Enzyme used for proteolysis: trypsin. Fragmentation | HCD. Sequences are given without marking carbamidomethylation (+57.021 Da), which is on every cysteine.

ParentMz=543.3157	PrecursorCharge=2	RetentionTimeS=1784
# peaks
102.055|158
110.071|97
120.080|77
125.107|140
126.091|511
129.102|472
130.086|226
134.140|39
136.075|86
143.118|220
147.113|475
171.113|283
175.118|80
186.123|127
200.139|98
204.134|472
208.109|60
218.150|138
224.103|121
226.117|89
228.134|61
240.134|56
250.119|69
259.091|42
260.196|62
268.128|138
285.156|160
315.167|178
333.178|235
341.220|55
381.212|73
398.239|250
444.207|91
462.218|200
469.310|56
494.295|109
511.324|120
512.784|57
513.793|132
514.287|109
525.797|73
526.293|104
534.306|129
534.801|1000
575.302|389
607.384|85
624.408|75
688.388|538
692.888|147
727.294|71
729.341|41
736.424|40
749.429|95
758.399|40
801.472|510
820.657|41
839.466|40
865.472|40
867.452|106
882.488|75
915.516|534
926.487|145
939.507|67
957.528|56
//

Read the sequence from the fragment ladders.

Precursor m/z 543.3157 at 2+ works out to 1084.617 Da neutral mass.

Reading from the C-terminal end, the y series starts at water plus a proton (19.018):
y1 147.113: +128.095 = K
y2 204.134: +57.021 = G
y3 333.178: +129.044 = E
y4 462.218: +129.040 = E
y5 575.302: +113.084 = L/I
y6 688.388: +113.086 = L/I
y7 801.472: +113.084 = L/I
y8 915.516: +114.044 = N
Final y -> MH+: 170.11 = a gap (could be A + V, or G + L/I, in either order)

b series, N-terminal residue first, counted from a proton (1.007):
b(n) 171.113: +170.106 = a gap (could be A + V, or G + L/I, in either order)
b(n) 285.156: +114.043 = N
b(n) 398.239: +113.083 = L/I
b(n) 511.324: +113.085 = L/I
b(n) 624.408: +113.084 = L/I
b(n) 882.488: +258.080 = perhaps E + E
b(n) 939.507: +57.019 = G
Between the last b ion and the whole peptide (MH+ - H2O): 128.11 = K

These singly charged ions give only part of the sequence: [170.106]NLLLEEGK. Mass does not tell L from I, so L stands for either.

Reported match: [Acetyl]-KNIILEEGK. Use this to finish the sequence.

170.106: [Acetyl]-K, 170.106 by calculation
Its calculated mass is 1084.613 Da, and the precursor gives 1084.617.

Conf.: firm
Assigned peaks:
- 102.06: immonium E
- 129.10: y1-H2O
- 130.09: y1-NH3
- 143.12: a1
- 147.11: y1
- 171.11: b1
- 186.12: y2-H2O
- 200.14: int. NI-CO
- 204.13: y2
- 228.13: int. NI
- 259.09: int. EE
- 268.13: b2-NH3
- 285.16: b2
- 315.17: y3-H2O
- 333.18: y3
- 341.22: int. NII
- 381.21: b3-NH3
- 398.24: b3
- 444.21: y4-H2O
- 462.22: y4
- 494.30: b4-NH3
- 511.32: b4
- 534.31: precursor-H2O^2+
- 534.80: precursor-NH3^2+
- 575.30: y5
- 607.38: b5-NH3
- 624.41: b5
- 688.39: y6
- 736.42: b6-NH3
- 801.47: y7
- 865.47: b7-NH3
- 882.49: b7
- 915.52: y8
- 939.51: b8